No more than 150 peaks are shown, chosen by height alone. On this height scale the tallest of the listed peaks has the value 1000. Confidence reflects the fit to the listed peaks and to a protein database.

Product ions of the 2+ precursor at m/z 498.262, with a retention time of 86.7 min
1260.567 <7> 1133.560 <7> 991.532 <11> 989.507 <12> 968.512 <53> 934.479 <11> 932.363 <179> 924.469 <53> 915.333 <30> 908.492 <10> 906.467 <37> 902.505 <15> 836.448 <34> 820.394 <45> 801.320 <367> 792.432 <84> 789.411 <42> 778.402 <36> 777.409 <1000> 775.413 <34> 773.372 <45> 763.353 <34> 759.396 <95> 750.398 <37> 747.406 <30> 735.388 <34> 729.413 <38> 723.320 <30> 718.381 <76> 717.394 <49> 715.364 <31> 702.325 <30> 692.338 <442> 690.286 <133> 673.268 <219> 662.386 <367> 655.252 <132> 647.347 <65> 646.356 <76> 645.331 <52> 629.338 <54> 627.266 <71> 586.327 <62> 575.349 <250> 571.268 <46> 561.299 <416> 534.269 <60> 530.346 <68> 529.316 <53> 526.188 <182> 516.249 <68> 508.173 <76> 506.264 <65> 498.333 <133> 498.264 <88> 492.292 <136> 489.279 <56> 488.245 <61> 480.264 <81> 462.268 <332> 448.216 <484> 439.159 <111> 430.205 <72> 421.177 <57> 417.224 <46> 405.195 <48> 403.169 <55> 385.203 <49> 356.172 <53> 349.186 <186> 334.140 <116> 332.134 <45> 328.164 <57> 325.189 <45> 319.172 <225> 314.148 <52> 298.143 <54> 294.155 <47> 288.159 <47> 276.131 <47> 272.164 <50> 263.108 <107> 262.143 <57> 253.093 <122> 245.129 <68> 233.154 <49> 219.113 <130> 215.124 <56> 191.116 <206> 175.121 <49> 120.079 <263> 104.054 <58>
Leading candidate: AFDSLISSR (very strong)
Modified residues: none | Theoretical neutral mass: 994.5084 Da | Share of listed intensity explained: 37% | Neutral mass: 994.509 Da
Peak assignments:
120.079  Imm-F
175.121  y_1
191.116  a_2
219.113  b_2
245.129  y_2-NH3
334.140  b_3
349.186  y_3
403.169  b_4-H2O
421.177  b_4
462.268  y_4
498.264  precursor++
516.249  b_5-H2O
575.349  y_5
629.338  b_6-H2O
647.347  b_6
662.386  y_6
759.396  y_7-H2O
777.409  y_7
906.467  y_8-H2O
924.469  y_8

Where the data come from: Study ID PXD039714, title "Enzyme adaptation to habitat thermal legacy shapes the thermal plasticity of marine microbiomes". Native proteomes of marine sediment microbial communities from sites along a latitudinal temperature gradient were analysed by shotgun proteomics. The study asks whether enzyme thermal adaptation to habitat temperature (mean annual temperature and variability) explains microbiome thermal plasticity. Conditions of this sample: organism: marine sediment microbial community; material: marine sediment proteome. Digested with trypsin. The mass spectrometer was TripleTOF 5600.